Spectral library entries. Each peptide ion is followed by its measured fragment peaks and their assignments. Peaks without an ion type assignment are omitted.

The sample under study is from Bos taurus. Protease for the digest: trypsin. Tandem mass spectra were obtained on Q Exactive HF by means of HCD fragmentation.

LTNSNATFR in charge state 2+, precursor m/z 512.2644
158.09 ; intensité 24 [y(1)-NH3] / 175.12 ; intensité 96 [y(1)] / 187.14 ; intensité 50 [a(2)] / 197.13 ; intensité 16 [b(2)-H2O] / 215.14 ; intensité 35 [b(2)]
423.23 ; intensité 18 [y(3)] / 494.27 ; intensité 19 [y(4)] / 608.32 ; intensité 22 [y(5)] / 695.35 ; intensité 35 [y(6)] / 792.36 ; intensité 16 [y(7)-NH3]
809.39 ; intensité 100 [y(7)] / 910.43 ; intensité 36 [y(8)]
Estimated probability: 0.99

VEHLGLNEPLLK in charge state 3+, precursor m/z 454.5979
147.11 ; intensité 74 [y(1)] / 201.12 ; intensité 100 [a(2)] / 229.12 ; intensité 24 [b(2)] / 240.13 ; intensité 19 [b(4)^2] / 260.20 ; intensité 52 [y(2)]
366.18 ; intensité 29 [b(3)] / 470.33 ; intensité 81 [y(4)] / 536.28 ; intensité 33 [b(5)] / 581.37 ; intensité 16 [y(5)-H2O] / 649.37 ; intensité 40 [b(6)]
713.42 ; intensité 14 [y(6)] / 763.41 ; intensité 18 [b(7)]
Estimated probability: 0.99